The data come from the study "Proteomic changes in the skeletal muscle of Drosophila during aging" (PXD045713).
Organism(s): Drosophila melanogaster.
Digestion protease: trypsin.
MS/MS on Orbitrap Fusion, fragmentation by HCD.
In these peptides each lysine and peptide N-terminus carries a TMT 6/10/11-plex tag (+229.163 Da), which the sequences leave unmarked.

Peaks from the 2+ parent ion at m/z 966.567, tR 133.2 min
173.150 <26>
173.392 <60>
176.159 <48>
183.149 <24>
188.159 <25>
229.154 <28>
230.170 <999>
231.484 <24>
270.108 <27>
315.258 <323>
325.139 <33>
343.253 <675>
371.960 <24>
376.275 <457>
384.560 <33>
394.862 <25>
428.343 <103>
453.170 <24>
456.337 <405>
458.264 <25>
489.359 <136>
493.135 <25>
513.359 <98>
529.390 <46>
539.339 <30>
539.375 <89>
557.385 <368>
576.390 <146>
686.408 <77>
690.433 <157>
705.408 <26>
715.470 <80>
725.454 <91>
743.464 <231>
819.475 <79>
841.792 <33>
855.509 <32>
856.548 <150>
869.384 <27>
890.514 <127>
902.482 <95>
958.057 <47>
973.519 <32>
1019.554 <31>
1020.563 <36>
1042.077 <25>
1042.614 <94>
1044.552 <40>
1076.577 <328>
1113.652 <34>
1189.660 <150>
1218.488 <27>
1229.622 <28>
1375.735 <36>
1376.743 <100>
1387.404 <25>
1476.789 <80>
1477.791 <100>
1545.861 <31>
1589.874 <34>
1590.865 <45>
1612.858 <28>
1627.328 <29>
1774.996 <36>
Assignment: LITWLGEAENSLK, very high
Modified residues: only the fixed ones | Monoisotopic mass: 1931.1134 Da | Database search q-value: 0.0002 | Source protein: Muscle-specific protein 300 kDa (Msp300, M9MRD1) | Location: 4404-4416 | Observed mass: 1931.119 Da | Stretches of unproven order: none
Fragment annotation:
intact tag: 230.170
b1: 343.253
y1: 376.275
b2: 456.337
b3: 557.385
y8: 1076.577
a1: 315.258
b4: 743.464
y4: 690.433
y9: 1189.660
b5: 856.548
y3: 576.390
y2: 489.359
y6: 890.514
a2: 428.343
y11 isotope: 1477.791
b7: 1042.614
b4-H2O: 725.454
b3-H2O: 539.375
y11: 1476.789
a4: 715.470
y5: 819.475
parent-NH3++: 958.057
a3: 529.390
y12 isotope: 1590.865
y7 isotope: 1020.563
y10: 1375.735
y12: 1589.874
b8: 1113.652
y7: 1019.554